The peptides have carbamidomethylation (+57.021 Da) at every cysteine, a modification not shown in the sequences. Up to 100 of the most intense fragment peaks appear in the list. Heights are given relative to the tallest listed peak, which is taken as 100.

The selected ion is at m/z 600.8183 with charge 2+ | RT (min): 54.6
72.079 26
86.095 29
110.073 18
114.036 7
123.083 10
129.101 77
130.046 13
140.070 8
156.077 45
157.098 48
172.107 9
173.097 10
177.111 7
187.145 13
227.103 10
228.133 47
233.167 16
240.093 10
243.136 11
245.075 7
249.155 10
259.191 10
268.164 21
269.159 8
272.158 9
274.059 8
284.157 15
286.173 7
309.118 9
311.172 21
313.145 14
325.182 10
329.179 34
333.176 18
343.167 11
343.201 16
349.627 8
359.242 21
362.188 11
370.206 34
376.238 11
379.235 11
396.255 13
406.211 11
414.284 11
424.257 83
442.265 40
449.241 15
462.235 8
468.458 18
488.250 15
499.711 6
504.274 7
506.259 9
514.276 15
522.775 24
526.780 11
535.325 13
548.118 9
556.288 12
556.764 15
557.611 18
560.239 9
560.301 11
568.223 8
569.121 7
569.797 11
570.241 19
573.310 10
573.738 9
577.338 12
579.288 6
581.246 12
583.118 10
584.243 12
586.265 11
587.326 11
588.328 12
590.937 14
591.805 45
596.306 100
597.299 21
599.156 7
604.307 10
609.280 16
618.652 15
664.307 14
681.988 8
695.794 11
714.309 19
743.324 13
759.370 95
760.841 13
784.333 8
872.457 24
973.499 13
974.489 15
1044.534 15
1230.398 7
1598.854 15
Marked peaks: [(596.306, "y5"), (759.370, "y6"), (424.257, "b5-H2O"), (129.101, "a2"), (157.098, "b2"), (228.133, "b3"), (156.077, "y1"), (591.805, "precursor-H2O++"), (442.265, "b5"), (329.179, "b4"), (370.206, "y3"), (86.095, "immonium L/I"), (72.079, "immonium V"), (872.457, "y7"), (522.775, "y9++"), (311.172, "b4-H2O"), (110.073, "immonium H"), (1044.534, "y9"), (449.241, "int(ATLY)"), (973.499, "y8"), (587.326, "b6-H2O"), (227.103, "int(PE)"), (272.158, "int(VAT)"), (269.159, "y2")]
Best candidate: GVATLYPETIH - firm, 99%
Mods: none
Calculated mass: 1199.6186 Da
Error: +2.8 ppm
Intensity explained: 49%
Neutral mass: 1199.622 Da
Termini: one end was not made by the enzyme
Order not shown by the fragments: G1-V2, P7-E8

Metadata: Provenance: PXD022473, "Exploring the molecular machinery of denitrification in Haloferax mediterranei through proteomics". The sample analysed here came from Haloferax mediterranei ATCC 33500. Conditions of this sample: strain: R-4 (ATCC 33500); material: membrane fraction (detergent micelles); genotype: wild type; treatment: anaerobic with 50 mM nitrate (denitrifying); time: 6 days anaerobic incubation; medium: 20% salt water with 0.5% yeast extract; extract: Triton X-100 solubilised membrane proteins; method: reversed-phase peptide LC, positive ESI QTOF, Auto MS/MS. The proteins underwent trypsin digestion. The peptide ions were fragmented by CID.